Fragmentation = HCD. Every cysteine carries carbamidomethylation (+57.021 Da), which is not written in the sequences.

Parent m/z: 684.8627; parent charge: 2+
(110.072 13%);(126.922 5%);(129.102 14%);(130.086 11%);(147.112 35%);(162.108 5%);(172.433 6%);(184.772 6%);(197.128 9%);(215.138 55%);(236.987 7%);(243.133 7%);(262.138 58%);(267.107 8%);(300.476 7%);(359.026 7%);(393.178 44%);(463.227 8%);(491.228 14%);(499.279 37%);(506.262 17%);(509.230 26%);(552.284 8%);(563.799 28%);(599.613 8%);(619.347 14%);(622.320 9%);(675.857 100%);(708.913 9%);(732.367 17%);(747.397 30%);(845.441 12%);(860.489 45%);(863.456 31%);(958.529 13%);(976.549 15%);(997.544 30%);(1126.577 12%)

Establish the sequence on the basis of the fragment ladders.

The precursor appears at m/z 684.8627 with charge 2+; its neutral mass is 1367.711 Da.

The y ladder begins at 19.018 (water plus a proton) and is read from the C-terminus:
y1 147.112: +128.094 = K
y2 262.138: +115.026 = D
y3 393.178: +131.040 = M
y4 506.262: +113.084 = L/I
y5 619.347: +113.085 = L/I
y6 747.397: +128.050 = Q
y7 860.489: +113.092 = L/I
y8 997.544: +137.055 = H
y9 1126.577: +129.033 = E
Last y ion to MH+: 242.14 = a gap (could be E + L/I, or K + N, in either order)

b series, read from the N-terminus, beginning at a proton (1.007):
b2 243.133: +242.126 = a gap (could be E + L/I, or K + N, in either order)
b4 509.230: +266.097 = a gap (could be E + H, in either order)
b5 622.320: +113.090 = L/I
b7 863.456: +241.136 = a gap (could be L/I + Q, in either order)
b8 976.549: +113.093 = L/I
From the last b ion to the whole peptide (MH+ - H2O): 374.16 = an unassigned stretch

Putting the steps together: [242.126 Da]EHLQLLMDK. This is not a full sequence. L is written for L/I.

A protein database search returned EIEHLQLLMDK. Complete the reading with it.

Gap 242.126 -> EI (242.127)
Total: 1367.712 Da calculated, 1367.711 Da from the precursor.

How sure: almost certain
Fragment annotation: 110.072 -> immonium H | 129.102 -> y1-H2O | 130.086 -> y1-NH3 | 147.112 -> y1 | 215.138 -> a2 | 243.133 -> b2 | 262.138 -> y2 | 267.107 -> EH internal | 393.178 -> y3 | 491.228 -> b4-H2O | 499.279 -> y8^2 | 506.262 -> y4 | 509.230 -> b4 | 563.799 -> y9^2 | 619.347 -> y5 | 622.320 -> b5 | 675.857 -> prec-H2O^2 | 732.367 -> b6-H2O | 747.397 -> y6 | 845.441 -> b7-H2O | 860.489 -> y7 | 863.456 -> b7 | 958.529 -> b8-H2O | 976.549 -> b8 | 997.544 -> y8 | 1126.577 -> y9